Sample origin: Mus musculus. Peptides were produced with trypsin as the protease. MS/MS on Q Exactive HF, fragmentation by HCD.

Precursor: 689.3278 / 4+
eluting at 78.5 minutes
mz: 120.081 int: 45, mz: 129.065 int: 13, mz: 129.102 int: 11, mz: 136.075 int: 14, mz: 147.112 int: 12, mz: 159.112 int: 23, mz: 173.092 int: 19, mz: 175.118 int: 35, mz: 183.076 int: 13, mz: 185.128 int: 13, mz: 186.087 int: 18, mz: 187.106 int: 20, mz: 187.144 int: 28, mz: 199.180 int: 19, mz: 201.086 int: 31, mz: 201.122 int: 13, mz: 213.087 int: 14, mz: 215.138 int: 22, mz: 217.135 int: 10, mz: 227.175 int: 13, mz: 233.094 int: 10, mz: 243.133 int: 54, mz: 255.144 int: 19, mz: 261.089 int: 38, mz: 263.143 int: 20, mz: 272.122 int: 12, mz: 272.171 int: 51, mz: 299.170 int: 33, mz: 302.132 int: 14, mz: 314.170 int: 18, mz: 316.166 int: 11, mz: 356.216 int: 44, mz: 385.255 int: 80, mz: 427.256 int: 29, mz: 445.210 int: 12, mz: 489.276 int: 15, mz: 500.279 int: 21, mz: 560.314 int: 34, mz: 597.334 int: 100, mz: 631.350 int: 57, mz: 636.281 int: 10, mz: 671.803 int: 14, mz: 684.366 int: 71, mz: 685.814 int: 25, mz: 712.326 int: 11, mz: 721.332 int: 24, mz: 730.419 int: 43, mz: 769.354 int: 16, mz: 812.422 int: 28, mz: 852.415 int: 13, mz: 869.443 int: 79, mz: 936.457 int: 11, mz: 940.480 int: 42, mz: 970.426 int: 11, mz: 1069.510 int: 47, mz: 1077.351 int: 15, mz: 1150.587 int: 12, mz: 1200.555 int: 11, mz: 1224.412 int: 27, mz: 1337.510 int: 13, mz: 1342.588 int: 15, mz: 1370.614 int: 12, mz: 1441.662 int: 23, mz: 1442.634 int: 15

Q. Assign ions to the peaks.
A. 175.118 is y1 +R | 272.171 is y2 +P | 385.255 is y3 +L | 500.279 is y4 +D | 597.334 is y5 +P | 299.170 is y5 2+ | 684.366 is y6 +S | 812.422 is y7 +Q | 869.443 is y8 +G | 940.480 is y9 +A | 1200.555 is y11 +ME | 187.106 is b2 +VS | 302.132 is b3 +D | 1370.614 is b13 | 685.814 is b13 2+ | 1441.662 is b14 +A | 721.332 is b14 2+ | 255.144 is y2-NH3 | 852.415 is y8-NH3 | 712.326 is b14-H2O 2+ | 159.112 is a2 | 129.065 is internal AG | 173.092 is internal AT | 183.076 is internal AE-H2O | 185.128 is internal LA | 186.087 is internal GQ | 201.086 is internal AE | 201.122 is internal TV | 213.087 is internal PD | 233.094 is internal ME-CO | 261.089 is internal ME | 272.122 is internal AEA | 314.170 is internal EAL | 316.166 is internal ALM | 445.210 is internal EALM

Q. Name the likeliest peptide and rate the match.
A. VSDDTVMHLATAEALMEAGQSPDLPR
Confidence: 99%

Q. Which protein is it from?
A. ADP-ribosylhydrolase ARH1 (Adprh, P54923), residues 58 to 83.